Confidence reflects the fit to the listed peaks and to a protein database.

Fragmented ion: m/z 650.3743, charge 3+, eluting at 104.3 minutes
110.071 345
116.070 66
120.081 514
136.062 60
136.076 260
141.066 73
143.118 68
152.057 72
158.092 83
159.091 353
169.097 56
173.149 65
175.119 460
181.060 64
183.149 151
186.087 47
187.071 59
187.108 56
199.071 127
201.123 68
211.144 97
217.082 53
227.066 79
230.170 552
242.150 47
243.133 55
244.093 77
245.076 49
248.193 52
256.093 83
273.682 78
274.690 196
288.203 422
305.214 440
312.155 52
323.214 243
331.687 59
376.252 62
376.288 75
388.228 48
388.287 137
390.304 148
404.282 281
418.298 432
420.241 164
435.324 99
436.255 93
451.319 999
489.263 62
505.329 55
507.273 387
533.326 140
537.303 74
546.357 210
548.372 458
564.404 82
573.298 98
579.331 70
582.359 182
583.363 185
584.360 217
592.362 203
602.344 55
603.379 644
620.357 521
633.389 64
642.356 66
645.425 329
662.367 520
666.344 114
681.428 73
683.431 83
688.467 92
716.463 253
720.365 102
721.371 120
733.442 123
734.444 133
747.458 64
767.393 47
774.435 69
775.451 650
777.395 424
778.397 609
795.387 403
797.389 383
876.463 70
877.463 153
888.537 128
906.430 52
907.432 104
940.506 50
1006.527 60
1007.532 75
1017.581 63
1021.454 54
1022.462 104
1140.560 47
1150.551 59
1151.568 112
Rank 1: (tmtpro)-VEELIESEAPPK(tmtpro)
Confidence: secure
Other candidates: none
Chemical formula: C75[13C]14H147N15[15N]4O28; Monoisotopic mass: 1948.1014 Da; Mass error: -0.2 ppm; Protein match: Protein ARK2N (ARK2N, Q96B23); Protein's organism: Homo sapiens
Fragment ions: 451.32 -> y1, 548.37 -> y2, 274.69 -> y2 2+, 645.43 -> y3, 323.21 -> y3 2+, 716.46 -> y4, 404.28 -> b1, 533.33 -> b2, 662.37 -> b3, 775.45 -> b4, 888.54 -> b5, 1017.58 -> b6, 376.29 -> a1, 505.33 -> a2, 747.46 -> a4, 305.21 -> tag ion

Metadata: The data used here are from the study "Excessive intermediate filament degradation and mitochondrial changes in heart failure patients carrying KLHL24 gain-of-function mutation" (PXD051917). The material is from Homo sapiens. The study asks how a gain-of-function mutation in the ubiquitin ligase adaptor KLHL24 causes heart failure. It compares patient-derived induced pluripotent stem cell cardiomyocytes carrying the mutation with gene-repaired isogenic controls by TMT proteomics, and patient left ventricle tissue with control tissue by label-free proteomics. Proteins were digested with trypsin. The measurements used Orbitrap Exploris 480 as the mass spectrometer and HCD for fragmentation.